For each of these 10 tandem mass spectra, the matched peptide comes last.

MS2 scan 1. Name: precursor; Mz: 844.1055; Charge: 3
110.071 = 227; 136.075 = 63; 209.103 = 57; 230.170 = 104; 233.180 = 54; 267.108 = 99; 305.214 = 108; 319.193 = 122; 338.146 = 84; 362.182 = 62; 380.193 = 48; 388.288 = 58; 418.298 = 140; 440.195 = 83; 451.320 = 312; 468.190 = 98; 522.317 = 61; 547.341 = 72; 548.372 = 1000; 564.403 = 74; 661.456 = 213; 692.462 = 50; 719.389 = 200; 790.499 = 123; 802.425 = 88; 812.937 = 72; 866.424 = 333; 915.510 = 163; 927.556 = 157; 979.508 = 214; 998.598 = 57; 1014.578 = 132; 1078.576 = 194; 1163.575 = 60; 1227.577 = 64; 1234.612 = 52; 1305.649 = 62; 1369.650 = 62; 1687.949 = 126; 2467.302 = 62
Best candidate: [+304.2071]-IEGDM[+15.9949]IVC[+45.9877]AAYAHELPK[+304.2071] (0.90)
From protein: Large ribosomal subunit protein uL18 (Rpl5, P47962)
Protein positions: 69-85
Fragment matches: [(451.320, "y1"), (548.372, "y2"), (661.456, "y3"), (790.499, "y4"), (927.556, "y5"), (998.598, "y6"), (418.298, "b1"), (547.341, "b2"), (719.389, "b4"), (866.424, "b5"), (979.508, "b6"), (1078.576, "b7"), (1227.577, "b8"), (1369.650, "b10"), (802.425, "b5-CH4SO"), (915.510, "b6-CH4SO"), (1014.578, "b7-CH4SO"), (1163.575, "b8-CH4SO"), (1234.612, "b9-CH4SO"), (1305.649, "b10-CH4SO"), (209.103, "AH internal"), (267.108, "HE internal"), (338.146, "AHE internal"), (362.182, "HEL-H2O internal"), (380.193, "HEL internal"), (110.071, "immonium H"), (136.075, "immonium Y"), (305.214, "whole tag")]

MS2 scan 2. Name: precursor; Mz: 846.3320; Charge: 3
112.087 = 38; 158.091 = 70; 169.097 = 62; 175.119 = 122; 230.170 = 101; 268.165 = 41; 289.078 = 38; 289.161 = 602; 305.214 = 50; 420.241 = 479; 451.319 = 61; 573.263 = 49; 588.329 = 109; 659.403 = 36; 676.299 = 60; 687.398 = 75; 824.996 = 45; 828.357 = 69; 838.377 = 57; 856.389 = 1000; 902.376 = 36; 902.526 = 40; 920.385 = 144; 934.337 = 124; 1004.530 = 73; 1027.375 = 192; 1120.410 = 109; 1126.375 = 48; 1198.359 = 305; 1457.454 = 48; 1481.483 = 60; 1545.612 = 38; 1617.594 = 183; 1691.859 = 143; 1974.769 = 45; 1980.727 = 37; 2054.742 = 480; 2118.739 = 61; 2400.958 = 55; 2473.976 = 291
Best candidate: [+304.2071]-DPAVC[+45.9877]RPC[+45.9877]DC[+45.9877]DPM[+15.9949]GSQDGGR (0.90)
From protein: Laminin subunit beta-2 (Lamb2, Q61292)
Protein positions: 406-425
Fragment matches: [(175.119, "y1"), (289.161, "y3"), (676.299, "y7"), (920.385, "y9"), (420.241, "b1"), (588.329, "b3"), (687.398, "b4"), (1617.594, "b11"), (158.091, "y1-NH3"), (856.389, "y9-CH4SO"), (902.376, "y9-H2O"), (1120.410, "y11-CH4SO"), (1481.483, "y14-CH4SO"), (659.403, "a4"), (824.996, "p-CH4SO^3+"), (268.165, "PAV internal"), (573.263, "PAVC[+45.9877]R internal"), (112.087, "immonium R-NH3"), (305.214, "whole tag")]

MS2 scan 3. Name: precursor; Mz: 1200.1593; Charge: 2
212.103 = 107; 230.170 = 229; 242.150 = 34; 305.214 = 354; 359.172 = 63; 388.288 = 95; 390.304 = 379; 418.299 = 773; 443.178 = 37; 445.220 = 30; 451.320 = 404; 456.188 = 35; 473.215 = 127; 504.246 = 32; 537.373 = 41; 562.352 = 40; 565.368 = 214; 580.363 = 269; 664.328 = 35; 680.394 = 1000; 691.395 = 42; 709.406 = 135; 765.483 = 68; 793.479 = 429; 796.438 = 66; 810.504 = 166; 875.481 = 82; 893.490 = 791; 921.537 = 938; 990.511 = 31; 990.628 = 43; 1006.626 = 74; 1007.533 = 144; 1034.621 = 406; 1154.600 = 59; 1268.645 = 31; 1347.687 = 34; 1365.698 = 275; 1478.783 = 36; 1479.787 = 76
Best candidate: [TMTpro]-IFDLQLPNFNPSEEK[TMTpro] (0.99)
Modifications: a TMTpro tag on the N-terminus and a TMTpro tag on K15
Formula: C98[13C]14H173N21[15N]4O32
Explained intensity: 91%
From protein: Prostacyclin synthase (Ptgis, O35074)
Protein positions: 108-122
Fragment matches: [(451.320, "y1"), (580.363, "y2"), (709.406, "y3"), (796.438, "y4"), (893.490, "y5"), (1007.533, "y6"), (1154.600, "y7"), (1268.645, "y8"), (1365.698, "y9"), (1478.783, "y10"), (418.299, "b1"), (565.368, "b2"), (680.394, "b3"), (793.479, "b4"), (921.537, "b5"), (1034.621, "b6"), (562.352, "y2-H2O"), (691.395, "y3-H2O"), (875.481, "y5-H2O"), (990.511, "y6-NH3"), (1347.687, "y9-H2O"), (390.304, "a1"), (537.373, "a2"), (765.483, "a4"), (1006.626, "a6"), (212.103, "PN internal"), (242.150, "LQ internal"), (359.172, "PNF internal"), (443.178, "PSEE internal"), (473.215, "PNFN internal"), (504.246, "FDLQ internal"), (305.214, "whole tag")]

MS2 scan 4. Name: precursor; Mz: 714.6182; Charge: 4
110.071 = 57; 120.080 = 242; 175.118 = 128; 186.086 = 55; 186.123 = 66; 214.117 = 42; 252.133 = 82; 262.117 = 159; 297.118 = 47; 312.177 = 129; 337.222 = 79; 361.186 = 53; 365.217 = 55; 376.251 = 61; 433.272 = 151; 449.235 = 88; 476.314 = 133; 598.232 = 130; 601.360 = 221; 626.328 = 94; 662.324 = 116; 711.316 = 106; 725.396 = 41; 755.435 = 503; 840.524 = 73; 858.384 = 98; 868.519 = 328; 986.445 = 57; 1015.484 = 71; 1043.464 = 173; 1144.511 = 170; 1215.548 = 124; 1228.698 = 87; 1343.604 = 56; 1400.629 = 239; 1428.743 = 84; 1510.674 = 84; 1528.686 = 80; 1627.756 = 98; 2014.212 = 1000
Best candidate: [+304.2071]-AGAPPGLFNVVQGGAATGQFLC[+45.9877]HHR (0.90)
From protein: 4-trimethylaminobutyraldehyde dehydrogenase (Aldh9a1, Q9JLJ2)
Protein positions: 199-223
Fragment matches: [(175.118, "y1"), (312.177, "y2"), (449.235, "y3"), (598.232, "y4"), (711.316, "y5"), (858.384, "y6"), (986.445, "y7"), (1043.464, "y8"), (1144.511, "y9"), (1215.548, "y10"), (1343.604, "y12"), (1400.629, "y13"), (1528.686, "y14"), (1627.756, "y15"), (376.251, "b1"), (433.272, "b2"), (601.360, "b4"), (755.435, "b6"), (868.519, "b7"), (1228.698, "b10"), (1510.674, "y14-H2O"), (476.314, "a3"), (840.524, "a7"), (186.086, "QG internal"), (186.123, "NV-CO internal"), (214.117, "NV internal"), (252.133, "PPG internal"), (262.117, "FN internal"), (361.186, "FNV internal"), (365.217, "PPGL internal"), (626.328, "PPGLFN internal"), (110.071, "immonium H"), (120.080, "immonium F")]

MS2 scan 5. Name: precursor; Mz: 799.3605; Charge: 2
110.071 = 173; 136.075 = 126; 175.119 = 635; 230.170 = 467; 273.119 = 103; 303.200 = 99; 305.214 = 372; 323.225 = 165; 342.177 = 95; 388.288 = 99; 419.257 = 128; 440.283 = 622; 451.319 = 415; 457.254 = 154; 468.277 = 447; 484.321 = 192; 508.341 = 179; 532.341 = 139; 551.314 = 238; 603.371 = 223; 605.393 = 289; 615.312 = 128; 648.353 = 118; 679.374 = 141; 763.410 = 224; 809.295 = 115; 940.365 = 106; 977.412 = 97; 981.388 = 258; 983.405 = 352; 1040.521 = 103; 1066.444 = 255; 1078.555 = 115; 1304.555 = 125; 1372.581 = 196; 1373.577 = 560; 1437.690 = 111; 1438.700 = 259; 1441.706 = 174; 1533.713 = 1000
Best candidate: [+304.2071]-YM[+15.9949]PGGLC[+45.9877]GYDR (0.90)
From protein: SEC14-like 3 (S. cerevisiae) (Sec14l3, Q5SQ27)
Protein positions: 83-93
Fragment matches: [(175.119, "y1"), (983.405, "y9"), (468.277, "b1"), (615.312, "b2"), (273.119, "y2-NH3"), (1066.444, "y10-CH4SO"), (551.314, "b2-CH4SO"), (440.283, "a1"), (136.075, "immonium Y"), (305.214, "whole tag")]

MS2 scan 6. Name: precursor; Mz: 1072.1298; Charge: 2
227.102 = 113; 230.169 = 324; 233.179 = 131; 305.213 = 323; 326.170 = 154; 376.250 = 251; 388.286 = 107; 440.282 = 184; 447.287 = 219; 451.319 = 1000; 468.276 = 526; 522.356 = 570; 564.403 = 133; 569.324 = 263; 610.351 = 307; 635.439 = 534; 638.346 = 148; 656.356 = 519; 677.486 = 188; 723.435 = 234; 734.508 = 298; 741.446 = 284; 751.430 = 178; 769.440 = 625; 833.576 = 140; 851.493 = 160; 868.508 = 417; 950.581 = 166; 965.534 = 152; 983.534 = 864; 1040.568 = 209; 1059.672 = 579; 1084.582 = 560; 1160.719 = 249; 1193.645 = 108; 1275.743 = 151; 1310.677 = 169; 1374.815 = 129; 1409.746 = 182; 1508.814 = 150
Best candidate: [TMTpro]-YTSIVDTPEVVLAK[TMTpro] (0.99)
Modifications: a TMTpro tag on the N-terminus and a TMTpro tag on K14
Formula: C86[13C]14H165N17[15N]4O29
Explained intensity: 78%
From protein: Nebulin (Neb, A0A571BF58)
Protein positions: 4638-4651
Fragment matches: [(451.319, "y1"), (522.356, "y2"), (635.439, "y3"), (734.508, "y4"), (833.576, "y5"), (1059.672, "y7"), (1160.719, "y8"), (1275.743, "y9"), (1374.815, "y10"), (468.276, "b1"), (569.324, "b2"), (656.356, "b3"), (769.440, "b4"), (868.508, "b5"), (983.534, "b6"), (1084.582, "b7"), (1310.677, "b9"), (1409.746, "b10"), (1508.814, "b11"), (638.346, "b3-H2O"), (751.430, "b4-H2O"), (440.282, "a1"), (741.446, "a4"), (227.102, "PE internal"), (326.170, "PEV internal"), (305.213, "whole tag")]

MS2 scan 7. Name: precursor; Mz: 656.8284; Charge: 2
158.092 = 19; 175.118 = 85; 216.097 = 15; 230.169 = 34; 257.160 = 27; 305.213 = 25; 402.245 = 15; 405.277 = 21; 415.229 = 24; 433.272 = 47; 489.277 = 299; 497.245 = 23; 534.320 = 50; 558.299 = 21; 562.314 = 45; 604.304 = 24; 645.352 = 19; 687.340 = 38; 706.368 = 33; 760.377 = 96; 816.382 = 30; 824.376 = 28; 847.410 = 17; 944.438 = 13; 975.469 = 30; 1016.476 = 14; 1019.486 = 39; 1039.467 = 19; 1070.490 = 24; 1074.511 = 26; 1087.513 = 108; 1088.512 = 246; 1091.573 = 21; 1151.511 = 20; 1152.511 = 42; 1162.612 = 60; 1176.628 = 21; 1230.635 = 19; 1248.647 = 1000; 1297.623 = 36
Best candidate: [TMTpro]-QEM[Oxidation]DSQVR (0.99)
Modifications: a TMTpro tag on the N-terminus and oxidation on M3
Formula: C46[13C]7H90N14[15N]2O20S
Explained intensity: 34%
From protein: Huntingtin-interacting protein 1 (Hip1, Q8VD75)
Protein positions: 971-978
Fragment matches: [(175.118, "y1"), (402.245, "y3"), (489.277, "y4"), (604.304, "y5"), (433.272, "b1"), (562.314, "b2"), (824.376, "b4"), (1039.467, "b6"), (158.092, "y1-NH3"), (257.160, "y2-NH3"), (687.340, "y6-CH4SO"), (816.382, "y7-CH4SO"), (645.352, "b3-CH4SO"), (760.377, "b4-CH4SO"), (847.410, "b5-CH4SO"), (975.469, "b6-CH4SO"), (405.277, "a1"), (534.320, "a2"), (305.213, "whole tag")]

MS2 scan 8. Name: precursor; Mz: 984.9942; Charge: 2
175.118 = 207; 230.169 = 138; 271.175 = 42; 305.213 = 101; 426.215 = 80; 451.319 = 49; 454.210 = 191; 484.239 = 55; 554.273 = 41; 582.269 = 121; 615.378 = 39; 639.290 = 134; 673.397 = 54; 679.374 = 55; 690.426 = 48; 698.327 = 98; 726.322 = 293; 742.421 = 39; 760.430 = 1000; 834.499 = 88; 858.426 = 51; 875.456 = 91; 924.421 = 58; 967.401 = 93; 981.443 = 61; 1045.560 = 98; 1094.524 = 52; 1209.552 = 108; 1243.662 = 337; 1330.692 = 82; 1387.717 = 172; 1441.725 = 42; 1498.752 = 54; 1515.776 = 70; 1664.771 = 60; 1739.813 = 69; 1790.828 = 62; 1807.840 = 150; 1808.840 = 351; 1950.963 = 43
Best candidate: [+304.2071]-C[+45.9877]QGSPTGLDSGTQVIR (0.90)
From protein: Rho GTPase-activating protein 6 (Arhgap6, O54834)
Protein positions: 787-802
Fragment matches: [(175.118, "y1"), (673.397, "y6"), (760.430, "y7"), (875.456, "y8"), (1045.560, "y10"), (1243.662, "y12"), (1330.692, "y13"), (1387.717, "y14"), (1515.776, "y15"), (454.210, "b1"), (582.269, "b2"), (639.290, "b3"), (726.322, "b4"), (924.421, "b6"), (981.443, "b7"), (1094.524, "b8"), (1209.552, "b9"), (271.175, "y2-NH3"), (742.421, "y7-H2O"), (858.426, "y8-NH3"), (1498.752, "y15-NH3"), (426.215, "a1"), (554.273, "a2"), (698.327, "a4"), (484.239, "PTGLD internal"), (305.213, "whole tag")]

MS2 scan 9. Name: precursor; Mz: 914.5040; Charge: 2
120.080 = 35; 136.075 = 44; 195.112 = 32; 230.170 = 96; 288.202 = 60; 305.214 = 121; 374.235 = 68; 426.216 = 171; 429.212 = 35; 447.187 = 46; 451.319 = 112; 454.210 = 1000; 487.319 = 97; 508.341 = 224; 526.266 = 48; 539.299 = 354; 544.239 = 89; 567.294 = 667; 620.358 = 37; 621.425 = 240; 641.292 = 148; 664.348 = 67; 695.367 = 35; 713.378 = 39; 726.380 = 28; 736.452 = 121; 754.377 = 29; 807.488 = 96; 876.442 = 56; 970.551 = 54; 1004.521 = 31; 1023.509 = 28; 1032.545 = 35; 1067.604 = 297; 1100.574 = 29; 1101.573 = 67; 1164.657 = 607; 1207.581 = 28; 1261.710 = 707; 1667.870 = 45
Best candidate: [+304.2071]-C[+45.9877]IPPPYADLGK[+304.2071] (0.90)
From protein: Non-selective voltage-gated ion channel VDAC2 (Vdac2, Q60930)
Protein positions: 14-24
Fragment matches: [(451.319, "y1"), (508.341, "y2"), (621.425, "y3"), (736.452, "y4"), (807.488, "y5"), (970.551, "y6"), (1067.604, "y7"), (1164.657, "y8"), (1261.710, "y9"), (454.210, "b1"), (567.294, "b2"), (664.348, "b3"), (1207.581, "b8"), (426.216, "a1"), (539.299, "a2"), (195.112, "PP internal"), (429.212, "PPYA internal"), (447.187, "PYAD internal"), (526.266, "PPPYA internal"), (544.239, "PPYAD internal"), (641.292, "PPPYAD internal"), (136.075, "immonium Y"), (305.214, "whole tag")]

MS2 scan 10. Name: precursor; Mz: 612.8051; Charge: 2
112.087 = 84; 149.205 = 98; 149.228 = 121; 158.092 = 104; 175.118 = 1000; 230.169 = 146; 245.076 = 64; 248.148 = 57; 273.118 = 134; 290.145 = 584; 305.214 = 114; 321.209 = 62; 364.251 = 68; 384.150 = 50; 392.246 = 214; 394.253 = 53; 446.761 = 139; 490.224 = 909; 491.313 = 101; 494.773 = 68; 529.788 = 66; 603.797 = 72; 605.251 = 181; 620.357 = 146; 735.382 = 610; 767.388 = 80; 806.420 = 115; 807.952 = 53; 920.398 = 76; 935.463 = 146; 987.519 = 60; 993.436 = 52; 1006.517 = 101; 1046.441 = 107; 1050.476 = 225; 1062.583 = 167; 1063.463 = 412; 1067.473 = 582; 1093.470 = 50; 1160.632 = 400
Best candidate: [TMTpro]-SVEDAEDR (0.99)
Modifications: a TMTpro tag on the N-terminus
Formula: C43[13C]7H82N12[15N]2O21
Explained intensity: 59%
From protein: Signal peptide peptidase-like 2A (Sppl2a, Q9JJF9)
Protein positions: 203-210
Fragment matches: [(175.118, "y1"), (290.145, "y2"), (490.224, "y4"), (605.251, "y5"), (392.246, "b1"), (491.313, "b2"), (620.357, "b3"), (735.382, "b4"), (806.420, "b5"), (935.463, "b6"), (158.092, "y1-NH3"), (273.118, "y2-NH3"), (364.251, "a1"), (603.797, "p-H2O^2+"), (245.076, "ED internal"), (112.087, "immonium R-NH3"), (305.214, "whole tag")]

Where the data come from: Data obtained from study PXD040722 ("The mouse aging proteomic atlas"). Derived from Mus musculus. Protease used: trypsin. Tandem mass spectra were obtained on Orbitrap Fusion Lumos.